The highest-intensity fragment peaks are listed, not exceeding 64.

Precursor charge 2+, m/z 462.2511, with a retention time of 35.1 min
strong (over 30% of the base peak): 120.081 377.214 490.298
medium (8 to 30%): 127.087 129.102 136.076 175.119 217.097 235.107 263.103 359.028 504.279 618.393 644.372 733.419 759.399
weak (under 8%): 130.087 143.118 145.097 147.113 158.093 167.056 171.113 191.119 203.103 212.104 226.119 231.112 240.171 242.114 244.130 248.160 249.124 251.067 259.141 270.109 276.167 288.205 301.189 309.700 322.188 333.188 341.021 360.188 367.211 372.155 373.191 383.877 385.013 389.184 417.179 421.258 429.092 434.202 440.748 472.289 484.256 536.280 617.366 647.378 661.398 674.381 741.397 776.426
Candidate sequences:
* FDK(carb)ITTR [strong, 85%]
* (carb)-FDKITTR [very weak, 5%]
The doubt is over which residue is modified.
Chemical formula: C40H66N12O13
Monoisotopic mass: 922.4872 Da
Matched intensity: 59%
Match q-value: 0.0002
Source protein: Ribonucleoside-diphosphate reductase (nrdA, A0A918Q5F2)
Location: 15-21
Residues the ladder does not order: none
Annotation, taking the likeliest candidate: immonium F (120.081) | y1-NH3 (158.093) | y1 (175.119) | int TT (203.103) | a2 (235.107) | y2-NH3 (259.141) | b2 (263.103) | y2 (276.167) | y3-NH3 (360.188) | y3 (377.214) | b3-NH3 (417.179) | b3 (434.202) | y4-H2O (472.289) | y4 (490.298) | y5-NH3 (644.372) | y5 (661.398) | y6-NH3 (759.399) | y6 (776.426)

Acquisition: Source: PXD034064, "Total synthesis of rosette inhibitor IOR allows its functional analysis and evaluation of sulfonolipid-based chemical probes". Photoaffinity probe (7.5 µM) labelling with UV crosslinking, then click chemistry to biotin-TAMRA. Streptavidin enrichment with on-bead trypsin/Lys-C digestion, or in-gel digestion. Nano-LC on a 50 cm C18 column, DDA on Q Exactive Plus/HF. The digesting enzyme was trypsin.